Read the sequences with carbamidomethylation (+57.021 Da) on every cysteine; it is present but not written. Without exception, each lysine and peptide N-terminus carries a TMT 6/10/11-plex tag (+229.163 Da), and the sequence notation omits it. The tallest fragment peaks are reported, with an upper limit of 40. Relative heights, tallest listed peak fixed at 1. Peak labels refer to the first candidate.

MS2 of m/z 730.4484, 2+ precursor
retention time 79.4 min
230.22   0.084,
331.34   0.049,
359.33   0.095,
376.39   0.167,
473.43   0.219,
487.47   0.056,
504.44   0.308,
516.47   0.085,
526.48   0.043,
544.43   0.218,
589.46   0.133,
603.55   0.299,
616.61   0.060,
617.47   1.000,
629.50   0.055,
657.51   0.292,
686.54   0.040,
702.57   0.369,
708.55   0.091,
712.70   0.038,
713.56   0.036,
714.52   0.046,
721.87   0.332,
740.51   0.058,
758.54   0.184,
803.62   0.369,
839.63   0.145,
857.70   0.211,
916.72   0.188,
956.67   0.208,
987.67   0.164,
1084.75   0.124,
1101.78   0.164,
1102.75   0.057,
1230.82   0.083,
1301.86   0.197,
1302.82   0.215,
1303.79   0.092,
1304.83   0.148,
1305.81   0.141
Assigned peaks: 376.39 (y1), 504.44 (y2), 603.55 (y3), 702.57 (y4), 803.62 (y5), 916.72 (y6), 987.67 (y7), 1101.78 (y8), 359.33 (b1), 473.43 (b2), 544.43 (b3), 657.51 (b4), 758.54 (b5), 857.70 (b6), 956.67 (b7), 1084.75 (b8), 487.47 (y2-NH3), 526.48 (b3-H2O), 740.51 (b5-H2O), 839.63 (b6-H2O), 331.34 (a1), 516.47 (a3), 629.50 (a4), 721.87 (precursor-H2O²⁺), 1102.75 (y8 isotope)
Likeliest peptide: ENALTVVQK
Est. probability: 99%
Alternative assignments: none in contention
Elemental formula: C59[13C]8H116N14[15N]2O19; Calculated monoisotopic mass: 1458.8812 Da; Intensity explained: 65%; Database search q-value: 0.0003; Observed mass: 1458.882 Da; Order not shown by the fragments: none

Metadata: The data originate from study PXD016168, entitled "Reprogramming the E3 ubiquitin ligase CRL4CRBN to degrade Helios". The biological material was derived from Homo sapiens. Enzyme: trypsin. Peptides were fragmented with CID and the spectra were recorded on Orbitrap Fusion Lumos. Fragment m/z values are accurate only to about 0.5.